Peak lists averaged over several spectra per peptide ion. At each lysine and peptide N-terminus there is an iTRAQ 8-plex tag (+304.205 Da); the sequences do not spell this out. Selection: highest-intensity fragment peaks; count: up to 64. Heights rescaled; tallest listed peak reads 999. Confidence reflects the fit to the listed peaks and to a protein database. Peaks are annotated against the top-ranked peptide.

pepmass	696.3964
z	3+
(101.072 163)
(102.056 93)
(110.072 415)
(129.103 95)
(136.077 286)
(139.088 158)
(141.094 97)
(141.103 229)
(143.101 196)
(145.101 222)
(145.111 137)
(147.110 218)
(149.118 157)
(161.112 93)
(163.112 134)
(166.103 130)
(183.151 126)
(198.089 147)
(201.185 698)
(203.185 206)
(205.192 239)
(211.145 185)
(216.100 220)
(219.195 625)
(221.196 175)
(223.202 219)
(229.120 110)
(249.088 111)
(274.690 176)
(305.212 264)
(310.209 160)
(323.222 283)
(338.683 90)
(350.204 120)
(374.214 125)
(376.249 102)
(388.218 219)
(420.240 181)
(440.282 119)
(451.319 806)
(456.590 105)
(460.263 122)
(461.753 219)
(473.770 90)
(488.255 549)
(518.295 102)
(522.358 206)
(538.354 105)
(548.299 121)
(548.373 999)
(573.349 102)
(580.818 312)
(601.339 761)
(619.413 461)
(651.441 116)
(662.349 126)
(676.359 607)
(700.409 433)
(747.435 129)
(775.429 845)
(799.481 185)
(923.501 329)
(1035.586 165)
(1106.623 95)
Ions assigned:
y1 +K: 451.319
y2 +P: 548.373
y2++: 274.690
b1 +D: 420.240
b3 +GA: 548.299
b5 +AG: 676.359
b6 +V: 775.429
b8 +FL: 1035.586
b9 +A: 1106.623
y7-NH3++: 518.295
a6: 747.435
cleaved tag: 305.212
Hits: {"DGAAGVFLAANTFPK": "near certain"}
Share of listed intensity explained: 28% | Backbone bonds with an ion: 8 of 14 | Protein match: DNA topoisomerase 1 (topA, P06612) | Protein positions: 774-788 | Residues whose order the peaks leave open: G2-A3, A4-G5, F7-L8, A10-F13

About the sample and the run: The sample was prepared from Escherichia coli. Fragmentation mode: HCD.